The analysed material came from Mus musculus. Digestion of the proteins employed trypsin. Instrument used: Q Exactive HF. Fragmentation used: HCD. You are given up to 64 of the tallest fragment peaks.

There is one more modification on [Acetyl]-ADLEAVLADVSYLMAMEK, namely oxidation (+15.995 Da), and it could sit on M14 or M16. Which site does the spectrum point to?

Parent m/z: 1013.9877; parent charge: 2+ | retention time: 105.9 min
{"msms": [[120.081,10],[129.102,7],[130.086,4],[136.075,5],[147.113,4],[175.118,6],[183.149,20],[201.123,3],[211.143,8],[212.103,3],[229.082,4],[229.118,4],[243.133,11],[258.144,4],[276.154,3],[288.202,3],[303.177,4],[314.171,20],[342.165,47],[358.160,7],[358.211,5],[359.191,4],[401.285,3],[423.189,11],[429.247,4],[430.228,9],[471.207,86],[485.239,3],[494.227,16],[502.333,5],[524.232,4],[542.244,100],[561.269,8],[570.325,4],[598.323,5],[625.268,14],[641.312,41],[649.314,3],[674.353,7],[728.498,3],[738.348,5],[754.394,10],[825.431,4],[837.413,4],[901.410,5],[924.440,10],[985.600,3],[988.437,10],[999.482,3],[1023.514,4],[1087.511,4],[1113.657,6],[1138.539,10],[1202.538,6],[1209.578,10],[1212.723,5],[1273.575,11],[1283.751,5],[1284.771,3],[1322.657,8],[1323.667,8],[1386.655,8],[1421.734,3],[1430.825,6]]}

y3 at 423.189 and y4 at 494.227 can be matched with the modification on M16, but not with it on M14. Assigned site M16: [Acetyl]-ADLEAVLADVSYLMAM[Oxidation]EK.

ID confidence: 0.99
Matched peaks:
542.244: b5
471.207: b4
342.165: b3
641.312: b6
314.171: a3
494.227: y4
625.268: y5
243.133: internal LE
423.189: y3
1273.575: y11
754.394: b7
988.437: y8
924.440: y8-CH4SO
1138.539: y10-CH4SO
1209.578: y11-CH4SO
430.228: y4-CH4SO
1323.667: y12-CH4SO 13C
561.269: y5-CH4SO
1386.655: y12
1322.657: y12-CH4SO
129.102: y1-H2O
358.160: internal DLE
674.353: y6-CH4SO
1202.538: y10
901.410: y7
136.075: Imm-Y
738.348: y6
524.232: b5-H2O
1023.514: y9-CH4SO
258.144: y2-H2O
147.113: y1
825.431: b8
837.413: y7-CH4SO
229.082: b2
1087.511: y9
130.086: y1-NH3
359.191: y3-CH4SO
229.118: internal DL
1421.734: y13-CH4SO
201.123: internal DL-CO
276.154: y2